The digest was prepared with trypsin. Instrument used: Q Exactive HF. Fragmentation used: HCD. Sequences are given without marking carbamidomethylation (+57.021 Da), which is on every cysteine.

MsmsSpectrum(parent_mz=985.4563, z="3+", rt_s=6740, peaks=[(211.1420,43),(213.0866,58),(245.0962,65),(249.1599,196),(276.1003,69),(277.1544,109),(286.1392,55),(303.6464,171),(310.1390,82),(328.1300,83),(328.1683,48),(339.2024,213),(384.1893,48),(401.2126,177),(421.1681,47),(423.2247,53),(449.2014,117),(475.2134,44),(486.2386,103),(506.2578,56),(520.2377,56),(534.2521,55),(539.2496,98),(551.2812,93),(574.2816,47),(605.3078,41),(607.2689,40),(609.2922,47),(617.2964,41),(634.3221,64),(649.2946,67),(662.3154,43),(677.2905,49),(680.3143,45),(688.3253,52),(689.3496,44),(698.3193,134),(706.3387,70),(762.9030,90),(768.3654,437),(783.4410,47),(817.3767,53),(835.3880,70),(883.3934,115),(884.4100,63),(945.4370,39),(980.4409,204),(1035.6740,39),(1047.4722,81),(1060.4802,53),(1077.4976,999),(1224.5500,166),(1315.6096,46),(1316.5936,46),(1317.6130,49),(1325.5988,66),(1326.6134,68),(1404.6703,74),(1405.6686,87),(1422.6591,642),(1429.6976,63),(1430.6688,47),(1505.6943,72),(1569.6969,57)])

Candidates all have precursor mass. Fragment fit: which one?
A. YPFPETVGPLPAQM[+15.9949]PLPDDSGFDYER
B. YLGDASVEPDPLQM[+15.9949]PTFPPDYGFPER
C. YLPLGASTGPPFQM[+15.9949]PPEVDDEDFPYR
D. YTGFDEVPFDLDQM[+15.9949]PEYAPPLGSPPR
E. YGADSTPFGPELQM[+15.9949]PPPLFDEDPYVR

B (YLGDASVEPDPLQM[+15.9949]PTFPPDYGFPER). Ion types: b and y; matched: 0 for A, 19 for B, 1 for C, 0 for D and 0 for E.

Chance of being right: 99%
Peak annotations: 401.2126 y3 | 605.3078 y5 | 768.3654 y6 | 883.3934 y7 | 980.4409 y8 | 1077.4976 y9 | 539.2496 y9^2 | 1224.5500 y10 | 1325.5988 y11 | 1422.6591 y12 | 1569.6969 y13 | 1060.4802 y18^2 | 277.1544 b2 | 449.2014 b4 | 520.2377 b5 | 607.2689 b6 | 706.3387 b7 | 835.3880 b8 | 1047.4722 b10 | 384.1893 y3-NH3 | 1404.6703 y12-H2O | 1505.6943 y13-CH4SO | 945.4370 y16-H2O^2 | 688.3253 b7-H2O | 817.3767 b8-H2O | 249.1599 a2 | 211.1420 internal PL | 213.0866 internal PD | 245.0962 internal M[+15.9949]P | 276.1003 internal QM[+15.9949] | 286.1392 internal LGD | 310.1390 internal PDP | 339.2024 internal PLQ | 423.2247 internal PDPL | 486.2386 internal PLQM[+15.9949] | 551.2812 internal PDPLQ | 677.2905 internal PPDYGF | 698.3193 internal PDPLQM[+15.9949] | 1326.6134 y11 iso1 | 1405.6686 y12-H2O iso1